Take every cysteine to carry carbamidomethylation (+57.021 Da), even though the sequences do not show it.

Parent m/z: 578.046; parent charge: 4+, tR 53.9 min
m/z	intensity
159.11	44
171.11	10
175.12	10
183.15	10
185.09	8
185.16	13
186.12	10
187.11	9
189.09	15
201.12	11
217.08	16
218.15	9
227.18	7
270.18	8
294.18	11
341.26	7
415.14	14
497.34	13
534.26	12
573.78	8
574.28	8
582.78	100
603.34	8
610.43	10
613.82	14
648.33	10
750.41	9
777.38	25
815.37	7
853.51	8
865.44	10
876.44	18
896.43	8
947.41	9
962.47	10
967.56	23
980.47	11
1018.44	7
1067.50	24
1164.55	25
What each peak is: y2 at 218.15; y5 at 603.34; y6 at 750.41; y7 at 865.44; y8 at 980.47; y9 at 1067.50; y10 at 1164.55; y10^2+ at 582.78; b6 at 648.33; b7 at 777.38; b8 at 876.44; y2-17 at 201.12; y8-18 at 962.47; y10-18^2+ at 573.78; internal-GL at 171.11; internal-PS at 185.09; internal-KG at 186.12; internal-VIG at 270.18; internal-PSDD at 415.14; y10-18^2+ iso1 at 574.28
Call: YKGEGLEVIGVPSDDFKQEAK
ID confidence: 99%
Modifications: none
Elemental formula: C103H161N25O35
Calculated mass: 2308.1587 Da
Share of listed intensity explained: 57%
Backbone bonds with an ion: 10 of 20
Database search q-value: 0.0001
Measured neutral mass: 2308.155 Da
Order not shown by the fragments: Y1-L6, I9-V11, K17-E19, A20-K21

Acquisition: The protease used was trypsin. Acquisition: HCD on Q Exactive.